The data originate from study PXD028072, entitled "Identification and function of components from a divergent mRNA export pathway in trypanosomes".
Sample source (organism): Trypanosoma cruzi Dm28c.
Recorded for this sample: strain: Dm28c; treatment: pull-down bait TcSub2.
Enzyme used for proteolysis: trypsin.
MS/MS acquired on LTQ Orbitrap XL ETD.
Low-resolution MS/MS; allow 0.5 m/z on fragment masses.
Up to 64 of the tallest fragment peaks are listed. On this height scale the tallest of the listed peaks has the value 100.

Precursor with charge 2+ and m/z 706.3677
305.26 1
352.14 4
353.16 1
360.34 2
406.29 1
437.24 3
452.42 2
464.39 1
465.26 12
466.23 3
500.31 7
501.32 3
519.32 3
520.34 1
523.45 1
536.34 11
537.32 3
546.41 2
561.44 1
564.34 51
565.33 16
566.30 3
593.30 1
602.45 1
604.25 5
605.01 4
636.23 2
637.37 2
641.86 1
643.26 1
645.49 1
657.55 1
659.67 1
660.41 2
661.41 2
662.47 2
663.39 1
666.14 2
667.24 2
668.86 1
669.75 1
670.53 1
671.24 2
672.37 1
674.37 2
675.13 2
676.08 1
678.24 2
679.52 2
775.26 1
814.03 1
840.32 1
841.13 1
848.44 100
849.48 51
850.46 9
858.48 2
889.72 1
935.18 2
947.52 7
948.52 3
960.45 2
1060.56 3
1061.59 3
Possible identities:
1) GFM[Oxidation]LVPEVAFSAK | 99%
PTMs: oxidation on M3
Molecular formula: C66H102N14O18S
Theoretical neutral mass: 1410.7217 Da
Precursor mass error: -0.6 ppm
Backbone bonds with an ion: 3 of 12
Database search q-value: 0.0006
Species: Trypanosoma cruzi
Neutral mass: 1410.721 Da
Order taken from the database: G1-M3, P6-K13
Peak labels: 352.14 -> b3; 353.16 -> b3+i; 437.24 -> a4; 465.26 -> b4; 466.23 -> b4+i; 536.34 -> a5; 546.41 -> b5-H2O; 564.34 -> b5; 565.33 -> b5+i; 848.44 -> y8; 849.48 -> y8+i; 947.52 -> y9; 948.52 -> y9+i; 1060.56 -> y10; 1061.59 -> y10+i